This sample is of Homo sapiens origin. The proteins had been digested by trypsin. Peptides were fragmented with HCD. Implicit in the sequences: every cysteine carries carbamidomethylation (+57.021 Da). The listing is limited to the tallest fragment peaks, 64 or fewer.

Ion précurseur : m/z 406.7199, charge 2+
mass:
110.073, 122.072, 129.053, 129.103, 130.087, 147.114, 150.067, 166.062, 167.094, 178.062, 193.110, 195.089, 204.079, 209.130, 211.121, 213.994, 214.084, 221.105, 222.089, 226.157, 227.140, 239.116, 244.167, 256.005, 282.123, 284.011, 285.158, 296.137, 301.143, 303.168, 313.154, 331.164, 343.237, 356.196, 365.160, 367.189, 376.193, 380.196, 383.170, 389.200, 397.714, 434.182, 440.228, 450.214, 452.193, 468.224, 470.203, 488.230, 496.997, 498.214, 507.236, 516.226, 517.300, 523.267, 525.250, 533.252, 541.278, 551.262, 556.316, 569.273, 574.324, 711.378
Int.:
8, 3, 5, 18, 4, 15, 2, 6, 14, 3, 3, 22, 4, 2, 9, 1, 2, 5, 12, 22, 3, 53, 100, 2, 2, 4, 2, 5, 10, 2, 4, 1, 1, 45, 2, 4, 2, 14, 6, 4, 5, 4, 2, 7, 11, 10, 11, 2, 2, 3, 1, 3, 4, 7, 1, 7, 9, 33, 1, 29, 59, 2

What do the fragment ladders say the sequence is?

Given a precursor m/z of 406.7199 and a charge of 2+, the neutral mass equals 811.425 Da.

y ladder from the C-terminus, baseline water + proton = 19.018:
y1 147.114: +128.096 = K
y2 244.167: +97.053 = P
y3 343.237: +99.070 = V
y5 517.300: +174.063 = a gap consistent with S + S
y6 574.324: +57.024 = G
y7 711.378: +137.054 = H
From the end of the y ladder to the whole peptide (MH+): 101.05 = T

Here is the b series, read from the N-terminus and starting from a proton (1.007):
b2 239.116: +238.109 = possibly H + T
b3 296.137: +57.021 = G
b4 383.170: +87.033 = S
b5 470.203: +87.033 = S
b6 569.273: +99.070 = V
From the final b ion to the full peptide (MH+, water subtracted): 225.15 = possibly K + P

The matched peptide reads THGSSVPK and has a calculated mass of 811.419 Da.

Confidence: confident
Peak annotations:
244.167	y2
574.324	y6
239.116	b2
356.196	y7^2
551.262	b6-18
569.273	b6
195.089	internal HG
226.157	y2-18
129.103	y1-18
147.114	y1
167.094	internal HG-28
470.203	b5
452.193	b5-18
541.278	a6
211.121	a2
110.073	immonium H
383.170	b4
296.137	b3
221.105	b2-18
397.714	precursor-18^2
517.300	y5
130.087	y1-17
227.140	y2-17
711.378	y7
282.123	internal HGS
365.160	b4-18
343.237	y3
331.164	internal GSSV
556.316	y6-18